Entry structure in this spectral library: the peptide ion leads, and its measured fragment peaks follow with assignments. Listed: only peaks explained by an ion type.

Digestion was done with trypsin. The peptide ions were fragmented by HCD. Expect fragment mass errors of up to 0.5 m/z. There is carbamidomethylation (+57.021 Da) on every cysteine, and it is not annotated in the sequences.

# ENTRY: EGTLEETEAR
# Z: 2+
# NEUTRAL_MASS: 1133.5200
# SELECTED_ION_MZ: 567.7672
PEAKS
159.08 ... 9 = a2+
169.08 ... 21 = b2-H2O+
175.13 ... 27 = y1+
187.17 ... 40 = b2+
246.16 ... 52 = y2+
270.06 ... 15 = b3-H2O+
288.10 ... 11 = b3+
383.10 ... 9 = b4-H2O+
458.28 ... 9 = y4-H2O+
476.16 ... 32 = y4+
477.18 ... 9 = y4+ isotope
605.29 ... 65 = y5+
606.29 ... 11 = y5+ isotope
734.29 ... 100 = y6+
847.45 ... 29 = y7+
How sure: very strong

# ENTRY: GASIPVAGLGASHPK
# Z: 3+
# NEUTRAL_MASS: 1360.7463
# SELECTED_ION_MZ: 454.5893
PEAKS
129.06 ... 71 = b2+
147.09 ... 19 = y1+
216.05 ... 34 = b3+
244.08 ... 68 = y2+
311.13 ... 25 = b4-H2O+
381.24 ... 21 = y3+
596.27 ... 76 = y6+ or b7+
709.36 ... 15 = y7+
766.36 ... 53 = y8+ or b9+
819.37 ... 13 = y9-H2O+
837.46 ... 100 = y9+
838.44 ... 28 = y9+ isotope
936.54 ... 26 = y10+
1033.50 ... 13 = y11+
How sure: very strong

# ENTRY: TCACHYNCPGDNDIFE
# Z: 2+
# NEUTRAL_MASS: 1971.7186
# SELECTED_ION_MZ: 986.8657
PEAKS
148.15 ... 11 = y1+
262.06 ... 25 = b2+
295.11 ... 49 = y2+
333.18 ... 13 = b3+
602.17 ... 20 = a5+
630.15 ... 50 = b5+
765.24 ... 26 = a6+
793.23 ... 49 = b6+
879.31 ... 12 = a7+
889.29 ... 12 = b7-H2O+ or y8-NH3+
906.26 ... 16 = y8+
907.28 ... 52 = b7+
908.13 ... 22 = b7+ isotope
1067.39 ... 100 = b8+
1068.26 ... 18 = b8+ isotope
1336.37 ... 13 = b11+
How sure: very strong